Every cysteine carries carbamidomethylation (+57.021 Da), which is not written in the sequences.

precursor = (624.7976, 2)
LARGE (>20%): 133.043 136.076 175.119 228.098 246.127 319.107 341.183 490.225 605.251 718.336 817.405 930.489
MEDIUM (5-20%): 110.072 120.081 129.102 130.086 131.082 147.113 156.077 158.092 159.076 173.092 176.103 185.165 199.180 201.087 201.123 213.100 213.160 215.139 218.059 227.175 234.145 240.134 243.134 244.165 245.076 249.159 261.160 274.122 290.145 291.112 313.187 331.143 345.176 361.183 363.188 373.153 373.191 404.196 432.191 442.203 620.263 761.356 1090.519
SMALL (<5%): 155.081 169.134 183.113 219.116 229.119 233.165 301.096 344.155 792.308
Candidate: TGCLVLDEADR
Reliability: firm, 99%
Chemical formula: C50H85N15O20S | Precursor error: -0.8 ppm | Matched intensity: 71% | Cleavages seen: 9 of 10 | Residues whose order the peaks leave open: T1-G2
Peak labels: 131.082: a2, 133.043: imm. C(cam), 158.092: y1-17, 159.076: b2, 173.092: int(EA-28), 175.119: y1, 185.165: int(LV-28), 201.087: int(EA), 201.123: int(LD-28), 213.160: int(LV), 218.059: int(GC), 229.119: int(LD), 245.076: int(DE), 246.127: int(CL-28), 274.122: int(CL), 290.145: y2, 291.112: a3, 301.096: b3-18, 319.107: b3, 331.143: int(GCL), 344.155: y3-17, 361.183: y3, 373.191: int(CLV), 404.196: a4, 432.191: b4, 490.225: y4, 605.251: y5, 718.336: y6, 817.405: y7, 930.489: y8, 1090.519: y9

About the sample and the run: Organisms in this study: Spodoptera frugiperda and Trichoplusia ni. Sample conditions: strain: Sf21; material: cells; extract: tryptic peptides, high pH reversed-phase prefractionated; method: MaxQuant Andromeda peak list, HCD FTMS. Proteins were cut into peptides with trypsin. Processing: isotope clusters collapsed and converted to charge 1; other peaks left as measured.